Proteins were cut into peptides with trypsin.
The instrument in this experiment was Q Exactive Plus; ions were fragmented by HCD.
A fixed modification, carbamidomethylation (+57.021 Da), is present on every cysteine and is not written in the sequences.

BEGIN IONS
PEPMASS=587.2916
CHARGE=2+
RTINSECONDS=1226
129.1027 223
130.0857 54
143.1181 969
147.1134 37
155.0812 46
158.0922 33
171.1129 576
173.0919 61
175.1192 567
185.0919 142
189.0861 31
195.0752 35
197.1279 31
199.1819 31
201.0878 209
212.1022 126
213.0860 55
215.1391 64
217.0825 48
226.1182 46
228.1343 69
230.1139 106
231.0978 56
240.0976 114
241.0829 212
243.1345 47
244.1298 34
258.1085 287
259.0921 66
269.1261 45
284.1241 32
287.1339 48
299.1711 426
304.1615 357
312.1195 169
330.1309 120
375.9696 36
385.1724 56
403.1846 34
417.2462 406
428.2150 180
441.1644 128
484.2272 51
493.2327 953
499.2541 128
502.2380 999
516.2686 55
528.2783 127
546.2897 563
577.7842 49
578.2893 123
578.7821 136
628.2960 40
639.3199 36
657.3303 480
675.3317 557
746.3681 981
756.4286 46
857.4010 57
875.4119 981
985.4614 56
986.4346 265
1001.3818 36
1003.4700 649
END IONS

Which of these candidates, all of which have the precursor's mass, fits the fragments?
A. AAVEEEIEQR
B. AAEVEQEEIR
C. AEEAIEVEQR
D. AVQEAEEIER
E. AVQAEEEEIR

AVQEAEEIER (D). Matching the b and y ions to the spectrum gives 1 for A, 4 for B, 3 for C, 14 for D and 11 for E.

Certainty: near certain, 99%
Peaks accounted for: 502.2380 is y8^2, 746.3681 is y6, 875.4119 is y7, 143.1181 is a2, 493.2327 is y8-18^2, 1003.4700 is y8, 171.1129 is b2, 175.1192 is y1, 546.2897 is y4, 675.3317 is y5, 299.1711 is b3, 417.2462 is y3, 304.1615 is y2, 258.1085 is int(QE), 986.4346 is y8-17, 241.0829 is int(EE-18), 201.0878 is int(EA), 428.2150 is b4, 312.1195 is int(EAE-18), 578.7821 is p-17^2, 499.2541 is b5, 528.2783 is y4-18, 578.2893 is p-18^2, 330.1309 is int(EAE), 240.0976 is int(QE-18), 230.1139 is int(QE-28), 228.1343 is int(VQ), 259.0921 is int(EE), 215.1391 is int(EI-28), 173.0919 is int(EA-28), 857.4010 is y7-18, 985.4614 is y8-18, 231.0978 is int(EE-28), 287.1339 is y2-17, 243.1345 is int(EI), 628.2960 is b6, 158.0922 is y1-17